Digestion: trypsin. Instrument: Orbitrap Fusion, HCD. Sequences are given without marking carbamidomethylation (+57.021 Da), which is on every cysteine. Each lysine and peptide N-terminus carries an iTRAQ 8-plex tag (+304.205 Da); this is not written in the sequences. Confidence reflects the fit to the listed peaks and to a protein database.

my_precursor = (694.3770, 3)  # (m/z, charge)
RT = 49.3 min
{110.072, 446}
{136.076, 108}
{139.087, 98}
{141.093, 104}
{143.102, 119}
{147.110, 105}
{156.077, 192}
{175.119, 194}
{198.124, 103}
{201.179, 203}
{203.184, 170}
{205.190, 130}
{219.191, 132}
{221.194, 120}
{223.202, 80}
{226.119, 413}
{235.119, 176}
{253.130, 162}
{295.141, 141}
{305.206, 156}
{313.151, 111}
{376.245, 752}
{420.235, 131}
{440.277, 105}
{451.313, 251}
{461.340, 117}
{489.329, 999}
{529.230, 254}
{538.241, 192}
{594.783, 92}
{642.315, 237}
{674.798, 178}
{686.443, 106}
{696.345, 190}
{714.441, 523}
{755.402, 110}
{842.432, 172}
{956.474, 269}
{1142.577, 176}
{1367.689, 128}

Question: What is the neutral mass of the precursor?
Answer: 2080.109 Da, where the mass equals 3 times (m/z − 1.00728).

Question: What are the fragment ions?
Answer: 175.119 (y1 +R) | 529.230 (y4 +GCH) | 642.315 (y5 +L) | 755.402 (y6 +L) | 842.432 (y7 +S) | 956.474 (y8 +N) | 1142.577 (y10 +SV) | 1367.689 (y12 +PQ) | 714.441 (b4) | 313.151 (y5-NH3(2+)) | 461.340 (a2) | 198.124 (int(PQ-CO)) | 226.119 (int(PQ)) | 110.072 (H immonium)

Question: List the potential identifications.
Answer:
1) ALPQPQSVNSLLGCHR, 99%

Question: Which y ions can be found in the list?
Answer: y1, y4, y5, y6, y7, y8, y10 and y12.